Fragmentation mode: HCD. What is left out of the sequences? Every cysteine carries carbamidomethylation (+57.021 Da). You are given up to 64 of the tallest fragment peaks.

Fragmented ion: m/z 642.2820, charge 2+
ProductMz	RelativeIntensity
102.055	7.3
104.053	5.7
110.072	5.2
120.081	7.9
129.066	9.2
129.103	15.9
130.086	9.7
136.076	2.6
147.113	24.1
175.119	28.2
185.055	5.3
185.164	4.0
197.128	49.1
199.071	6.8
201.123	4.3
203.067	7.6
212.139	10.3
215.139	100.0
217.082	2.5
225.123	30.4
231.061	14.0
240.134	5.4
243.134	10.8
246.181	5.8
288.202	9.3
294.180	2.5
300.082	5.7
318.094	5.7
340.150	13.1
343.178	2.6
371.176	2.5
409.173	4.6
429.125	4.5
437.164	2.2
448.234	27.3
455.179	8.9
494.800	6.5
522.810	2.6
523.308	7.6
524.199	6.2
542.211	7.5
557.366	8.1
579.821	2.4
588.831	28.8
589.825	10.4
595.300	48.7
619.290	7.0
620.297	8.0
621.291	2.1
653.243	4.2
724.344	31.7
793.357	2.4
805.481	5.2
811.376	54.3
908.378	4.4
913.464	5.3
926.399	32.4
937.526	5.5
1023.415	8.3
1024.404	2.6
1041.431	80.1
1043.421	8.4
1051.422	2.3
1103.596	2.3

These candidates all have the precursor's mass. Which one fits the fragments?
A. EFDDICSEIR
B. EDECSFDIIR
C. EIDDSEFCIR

C. Series b and y, matched ions: 2 for A, 2 for B and 9 for C.

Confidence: 99%
Ions assigned: 102.055: a1 | 120.081: imm(F) | 175.119: y1 | 185.055: int(DS-H2O) | 199.071: int(SE-H2O) | 203.067: int(DS) | 215.139: a2 | 217.082: int(SE) | 225.123: b2-H2O | 231.061: int(DD) | 243.134: b2 | 288.202: y2 | 300.082: int(DDS-H2O) | 318.094: int(DDS) | 340.150: b3-H2O | 448.234: y3 | 455.179: b4-H2O | 542.211: b5-H2O | 595.300: y4 | 724.344: y5 | 811.376: y6 | 926.399: y7 | 1023.415: y8-H2O | 1024.404: y8-NH3 | 1041.431: y8